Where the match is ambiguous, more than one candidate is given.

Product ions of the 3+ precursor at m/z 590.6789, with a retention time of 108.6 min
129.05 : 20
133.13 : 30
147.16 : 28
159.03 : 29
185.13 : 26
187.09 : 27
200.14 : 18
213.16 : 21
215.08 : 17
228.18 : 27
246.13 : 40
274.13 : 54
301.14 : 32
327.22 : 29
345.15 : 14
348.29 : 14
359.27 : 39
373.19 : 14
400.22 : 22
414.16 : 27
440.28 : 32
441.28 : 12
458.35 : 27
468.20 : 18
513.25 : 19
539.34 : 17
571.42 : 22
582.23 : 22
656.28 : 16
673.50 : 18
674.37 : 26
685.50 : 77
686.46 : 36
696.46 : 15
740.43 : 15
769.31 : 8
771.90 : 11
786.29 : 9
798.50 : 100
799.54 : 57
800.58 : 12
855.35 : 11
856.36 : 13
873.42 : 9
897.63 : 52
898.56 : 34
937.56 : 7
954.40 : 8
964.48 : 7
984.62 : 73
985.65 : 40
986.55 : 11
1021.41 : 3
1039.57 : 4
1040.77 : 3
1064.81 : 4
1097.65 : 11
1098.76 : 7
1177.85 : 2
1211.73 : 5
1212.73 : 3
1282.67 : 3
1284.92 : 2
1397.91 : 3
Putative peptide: GCIVDANLSVLNLVIVK - confident, 99%
Modified residues: none
Calculated mass: 1769.0121 Da
Precursor error: +1.6 ppm
Bonds covered: 13 of 16
Protein's organism: Mus musculus
Observed mass: 1769.015 Da
Stretches of unproven order: G1-I3, I15-V16
Annotation: {"133.13": "a2", "147.16": "y1", "187.09": "b4^2", "228.18": "y2-18", "246.13": "y2 or a3", "274.13": "b3", "359.27": "y3", "373.19": "b4", "440.28": "y4-18", "458.35": "y4", "571.42": "y5", "656.28": "b7-17", "685.50": "y6", "686.46": "y6 iso1", "740.43": "y14-17^2 or y14-18^2", "769.31": "b8-17", "786.29": "b8", "798.50": "y7", "799.54": "y7 iso1", "873.42": "b9", "897.63": "y8", "898.56": "y8 iso1", "984.62": "y9", "985.65": "y9 iso1", "1097.65": "y10", "1098.76": "y10 iso1", "1211.73": "y11", "1212.73": "y11 iso1", "1282.67": "y12", "1397.91": "y13"}

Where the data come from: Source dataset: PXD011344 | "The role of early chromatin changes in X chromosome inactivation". The analysed material came from Mus musculus. Experimental condition: strain: TX1072 female embryonic stem cell line or derived clone; material: embryonic stem cell nuclear extract; extract: anti-FLAG immunoprecipitation, on-bead digest. The sample was digested using trypsin. Note that the data were acquired on Orbitrap Fusion with HCD fragmentation. Expect fragment mass errors of up to 0.5 m/z.